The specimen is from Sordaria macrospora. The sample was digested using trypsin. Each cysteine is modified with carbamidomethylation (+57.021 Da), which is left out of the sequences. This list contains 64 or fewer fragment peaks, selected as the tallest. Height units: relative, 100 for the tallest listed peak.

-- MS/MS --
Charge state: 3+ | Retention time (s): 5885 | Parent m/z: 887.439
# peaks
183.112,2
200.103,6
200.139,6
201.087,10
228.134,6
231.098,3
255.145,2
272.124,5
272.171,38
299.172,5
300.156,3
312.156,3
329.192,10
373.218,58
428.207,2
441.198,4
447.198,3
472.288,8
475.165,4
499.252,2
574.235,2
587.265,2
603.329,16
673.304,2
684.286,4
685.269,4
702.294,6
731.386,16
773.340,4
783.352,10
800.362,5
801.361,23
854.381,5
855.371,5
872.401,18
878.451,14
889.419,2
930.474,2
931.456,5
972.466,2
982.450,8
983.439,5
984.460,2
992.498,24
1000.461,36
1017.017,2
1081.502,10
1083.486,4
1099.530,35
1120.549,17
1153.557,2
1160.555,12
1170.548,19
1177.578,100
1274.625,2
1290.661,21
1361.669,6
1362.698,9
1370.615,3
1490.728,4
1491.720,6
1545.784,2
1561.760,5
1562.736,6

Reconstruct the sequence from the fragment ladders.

Precursor (3+) at m/z 887.439: neutral mass 2659.295 Da.

y series, C-terminal residue first, counted from water plus a proton (19.018):
y2 272.171: +253.153 = maybe P + R; order not shown
y3 373.218: +101.047 = T
y4 472.288: +99.070 = V
y5 603.329: +131.041 = M
y6 731.386: +128.057 = Q
y7 878.451: +147.065 = F
y8 992.498: +114.047 = N
y9 1120.549: +128.051 = Q
y10 1177.578: +57.029 = G
y11 1290.661: +113.083 = L/I
y13 1490.728: +200.067 = maybe A + E; order not shown
y14 1561.760: +71.032 = A
Step from the final y ion to the whole peptide (MH+): 1098.54 = a gap that this step does not resolve

b ladder, read from the N-terminal end, beginning with a proton (1.007):
b2 228.134: +227.127 = maybe A + R, or L/I + N, or Q + V; order not shown
b(n) 587.265: +359.131 = a gap that this step does not resolve
b(n) 702.294: +115.029 = D
b(n) 801.361: +99.067 = V
b(n) 872.401: +71.040 = A
b(n) 1000.461: +128.060 = Q
b(n) 1099.530: +99.069 = V
b(n) 1170.548: +71.018 = A

These steps get as far as [227.127 Da][359.131 Da]DVAQVA[200.067 Da]LGQNFQMVT[253.153 Da], leaving the gaps open. Leu and Ile weigh the same, so both are written L.

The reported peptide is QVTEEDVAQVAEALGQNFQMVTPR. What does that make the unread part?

QV weighs 227.127, for the gap of 227.127.
TEE weighs 359.133, for the gap of 359.131.
EA weighs 200.080, for the gap of 200.067.
PR weighs 253.154, for the gap of 253.153.
Total: 2659.291 Da calculated, 2659.295 Da from the precursor.

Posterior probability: 99%
Fragment ions: 1177.578 -> y10; 373.218 -> y3; 272.171 -> y2; 1000.461 -> b9; 1099.530 -> b10; 992.498 -> y8; 801.361 -> b7; 1290.661 -> y11; 1170.548 -> b11; 872.401 -> b8; 1120.549 -> y9; 731.386 -> y6; 603.329 -> y5; 878.451 -> y7; 1160.555 -> y10-17; 783.352 -> b7-18; 201.087 -> AE internal; 1081.502 -> b10-18; 472.288 -> y4; 982.450 -> b9-18; 200.139 -> a2; 702.294 -> b6; 228.134 -> b2; 200.103 -> AQ internal; 1491.720 -> y13 iso1; 299.172 -> VAQ internal; 272.124 -> AEA internal; 983.439 -> b9-17; 1561.760 -> y14; 854.381 -> b8-18; 855.371 -> b8-17; 685.269 -> b6-17; 1490.728 -> y13; 684.286 -> b6-18; 441.198 -> b4-17; 475.165 -> TEED internal; 300.156 -> VAE internal; 312.156 -> b3-17; 231.098 -> TE internal; 447.198 -> GQNF internal; 930.474 -> y17^2; 255.145 -> y2-17; 587.265 -> b5; 972.466 -> a9